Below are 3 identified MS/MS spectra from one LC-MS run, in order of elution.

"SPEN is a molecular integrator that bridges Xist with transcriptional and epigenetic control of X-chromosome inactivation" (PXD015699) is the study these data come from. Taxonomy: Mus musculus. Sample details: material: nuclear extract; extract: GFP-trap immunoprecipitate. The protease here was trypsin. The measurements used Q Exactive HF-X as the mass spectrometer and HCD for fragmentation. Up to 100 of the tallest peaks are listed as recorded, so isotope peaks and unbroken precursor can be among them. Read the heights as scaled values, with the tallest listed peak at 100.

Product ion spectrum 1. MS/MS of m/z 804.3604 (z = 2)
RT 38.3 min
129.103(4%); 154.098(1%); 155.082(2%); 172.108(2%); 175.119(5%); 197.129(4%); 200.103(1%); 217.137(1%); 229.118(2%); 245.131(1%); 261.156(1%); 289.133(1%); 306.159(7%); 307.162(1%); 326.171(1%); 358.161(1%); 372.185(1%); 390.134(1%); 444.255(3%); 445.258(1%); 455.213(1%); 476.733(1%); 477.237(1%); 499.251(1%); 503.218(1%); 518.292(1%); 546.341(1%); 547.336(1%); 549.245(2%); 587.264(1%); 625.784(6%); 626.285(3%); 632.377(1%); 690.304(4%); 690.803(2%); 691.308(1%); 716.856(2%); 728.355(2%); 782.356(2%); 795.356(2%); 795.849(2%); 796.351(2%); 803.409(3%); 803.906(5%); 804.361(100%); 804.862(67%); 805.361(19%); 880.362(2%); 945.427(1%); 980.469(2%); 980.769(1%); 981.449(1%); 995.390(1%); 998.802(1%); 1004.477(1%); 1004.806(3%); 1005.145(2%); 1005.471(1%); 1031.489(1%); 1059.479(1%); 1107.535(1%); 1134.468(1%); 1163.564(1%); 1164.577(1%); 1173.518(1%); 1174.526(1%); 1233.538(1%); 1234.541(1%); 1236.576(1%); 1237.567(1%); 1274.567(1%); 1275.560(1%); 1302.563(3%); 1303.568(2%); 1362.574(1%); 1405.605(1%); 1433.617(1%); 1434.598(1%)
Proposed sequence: VEEVRDAMENEMR - 99%
Elemental formula: C63H106N20O25S2 | Calculated mass: 1606.7079 Da | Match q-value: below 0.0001 | Taxon: Mus musculus
Ion assignments: 175.119 y1, 229.118 b2, 289.133 y2-NH3, 306.159 y2, 307.162 y2 isotope, 358.161 b3, 549.245 y4, 587.264 b10 2+, 625.784 y10 2+, 626.285 y10 2+ isotope, 690.304 y11 2+, 690.803 y11 2+ isotope, 691.308 y11 2+ 2nd isotope, 728.355 b6, 795.356 parent-H2O 2+, 795.849 parent-NH3 2+, 796.351 parent-NH3 2+ isotope, 804.361 parent 2+, 804.862 parent 2+ isotope, 805.361 parent 2+ 2nd isotope, 880.362 y7, 995.390 y8, 1031.489 a9, 1059.479 b9, 1134.468 y9-NH3, 1173.518 b10, 1174.526 b10 isotope, 1233.538 y10-NH3, 1234.541 y10-NH3 isotope, 1274.567 a11, 1275.560 a11 isotope, 1302.563 b11, 1303.568 b11 isotope, 1362.574 y11-NH3

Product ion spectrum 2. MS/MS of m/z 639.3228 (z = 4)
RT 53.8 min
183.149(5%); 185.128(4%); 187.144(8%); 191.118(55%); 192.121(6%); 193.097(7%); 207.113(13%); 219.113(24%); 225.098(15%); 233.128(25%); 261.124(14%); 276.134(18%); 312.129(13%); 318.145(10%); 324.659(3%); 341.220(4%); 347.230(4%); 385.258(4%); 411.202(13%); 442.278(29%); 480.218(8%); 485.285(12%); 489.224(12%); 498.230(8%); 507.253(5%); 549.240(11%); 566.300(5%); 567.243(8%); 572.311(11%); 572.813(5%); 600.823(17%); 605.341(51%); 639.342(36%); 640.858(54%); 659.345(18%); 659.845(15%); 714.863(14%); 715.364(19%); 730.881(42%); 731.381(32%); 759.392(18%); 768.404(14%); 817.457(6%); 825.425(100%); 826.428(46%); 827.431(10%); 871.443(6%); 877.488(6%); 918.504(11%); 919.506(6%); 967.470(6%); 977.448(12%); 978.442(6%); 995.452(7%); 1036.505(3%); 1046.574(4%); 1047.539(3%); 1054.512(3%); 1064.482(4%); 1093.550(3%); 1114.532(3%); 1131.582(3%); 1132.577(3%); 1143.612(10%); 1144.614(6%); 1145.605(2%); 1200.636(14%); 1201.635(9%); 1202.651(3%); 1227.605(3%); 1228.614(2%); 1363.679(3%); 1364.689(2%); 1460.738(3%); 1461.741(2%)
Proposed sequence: SHSPASVQNSVPYGPGATVSHFLSK - 99%
Elemental formula: C113H172N32O36 | Calculated mass: 2553.2612 Da | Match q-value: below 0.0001
Ion assignments: 225.098 b2, 312.129 b3, 318.145 int(PYG), 324.659 b7-H2O 2+, 347.230 y3, 480.218 b5, 489.224 b10-H2O 2+, 498.230 b10 2+, 549.240 b6-H2O, 572.311 y11 2+, 572.813 y11 2+ isotope, 600.823 y12 2+, 730.881 y14 2+, 731.381 y14 2+ isotope, 817.457 y7, 918.504 y8, 919.506 y8 isotope, 977.448 b10-H2O, 995.452 b10, 1046.574 y10, 1143.612 y11, 1144.614 y11 isotope, 1200.636 y12, 1201.635 y12 isotope, 1460.738 y14, 1461.741 y14 isotope

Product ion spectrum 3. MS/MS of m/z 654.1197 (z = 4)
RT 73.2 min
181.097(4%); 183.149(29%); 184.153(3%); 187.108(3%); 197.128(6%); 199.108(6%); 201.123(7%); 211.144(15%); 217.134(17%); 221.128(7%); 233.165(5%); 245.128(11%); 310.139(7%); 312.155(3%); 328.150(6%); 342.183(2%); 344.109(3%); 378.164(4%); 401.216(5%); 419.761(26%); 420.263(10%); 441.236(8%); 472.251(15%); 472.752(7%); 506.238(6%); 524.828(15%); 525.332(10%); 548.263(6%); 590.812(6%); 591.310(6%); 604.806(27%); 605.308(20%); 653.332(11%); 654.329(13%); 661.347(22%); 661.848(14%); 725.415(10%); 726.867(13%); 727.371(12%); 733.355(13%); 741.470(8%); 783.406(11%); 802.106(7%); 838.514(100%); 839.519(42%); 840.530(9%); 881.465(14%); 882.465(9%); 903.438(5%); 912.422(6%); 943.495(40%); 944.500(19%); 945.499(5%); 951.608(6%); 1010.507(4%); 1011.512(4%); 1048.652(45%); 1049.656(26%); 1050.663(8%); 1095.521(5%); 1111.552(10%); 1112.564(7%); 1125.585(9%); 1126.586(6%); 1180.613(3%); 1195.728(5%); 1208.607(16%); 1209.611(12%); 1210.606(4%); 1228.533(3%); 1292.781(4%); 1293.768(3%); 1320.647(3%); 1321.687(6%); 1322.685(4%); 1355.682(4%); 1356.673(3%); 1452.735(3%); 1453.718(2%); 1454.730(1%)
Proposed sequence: LPTEPPRWSSGLPFPIPPREVIK - 90%
Elemental formula: C124H193N31O31 | Calculated mass: 2612.4479 Da | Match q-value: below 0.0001 | Taxon: Mus musculus
Ion assignments: 181.097 int(PT-H2O), 183.149 a2, 184.153 a2 isotope, 199.108 int(PT), 211.144 b2, 217.134 int(PF-CO), 245.128 int(PF), 310.139 int(PTE-H2O), 328.150 int(PTE), 342.183 int(PFP), 419.761 y7 2+, 420.263 y7 2+ isotope, 441.236 b4, 524.828 y9 2+, 525.332 y9 2+ isotope, 604.806 b11 2+, 605.308 b11 2+ isotope, 661.347 b12 2+, 661.848 b12 2+ isotope, 741.470 y6, 783.406 b14 2+, 838.514 y7, 839.519 y7 isotope, 840.530 y7 2nd isotope, 951.608 y8, 1048.652 y9, 1049.656 y9 isotope, 1050.663 y9 2nd isotope, 1180.613 a11, 1195.728 y10, 1208.607 b11, 1209.611 b11 isotope, 1210.606 b11 2nd isotope, 1292.781 y11, 1321.687 b12, 1322.685 b12 isotope